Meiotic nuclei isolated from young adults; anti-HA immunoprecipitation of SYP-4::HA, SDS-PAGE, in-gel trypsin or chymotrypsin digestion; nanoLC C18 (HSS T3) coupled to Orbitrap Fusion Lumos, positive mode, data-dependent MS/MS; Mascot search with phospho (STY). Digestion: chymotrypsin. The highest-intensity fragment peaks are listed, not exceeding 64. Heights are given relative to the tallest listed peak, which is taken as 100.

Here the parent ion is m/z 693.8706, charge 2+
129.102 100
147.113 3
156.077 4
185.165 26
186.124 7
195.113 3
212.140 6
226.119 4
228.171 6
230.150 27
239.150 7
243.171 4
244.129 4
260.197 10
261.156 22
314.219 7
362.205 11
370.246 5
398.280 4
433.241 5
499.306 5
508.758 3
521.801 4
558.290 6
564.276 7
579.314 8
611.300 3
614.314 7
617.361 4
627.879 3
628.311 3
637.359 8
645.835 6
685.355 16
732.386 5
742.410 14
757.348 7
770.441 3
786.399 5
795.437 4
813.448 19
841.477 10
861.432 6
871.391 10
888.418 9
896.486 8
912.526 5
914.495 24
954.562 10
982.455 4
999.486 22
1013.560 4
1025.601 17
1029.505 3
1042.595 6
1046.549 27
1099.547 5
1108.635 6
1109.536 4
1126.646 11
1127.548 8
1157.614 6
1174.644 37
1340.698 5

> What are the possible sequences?
NVREEENKQKL
Certainty: high

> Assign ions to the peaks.
186.124 (a2), 243.171 (y2-17), 260.197 (y2), 370.246 (y3-18), 564.276 (b9(2+)), 628.311 (b5), 685.355 (precursor-17(2+)), 742.410 (y6-17), 757.348 (b6), 871.391 (b7), 982.455 (b8-17), 999.486 (b8), 1099.547 (a9), 1109.536 (b9-18), 1127.548 (b9)

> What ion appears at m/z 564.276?
mz=564.276; ion=b9(2+); description=the first 9 residues (NVREEENKQ), charge 2+

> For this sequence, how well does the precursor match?
The m/z should be 693.8704 in theory, so the error is +0.3 ppm.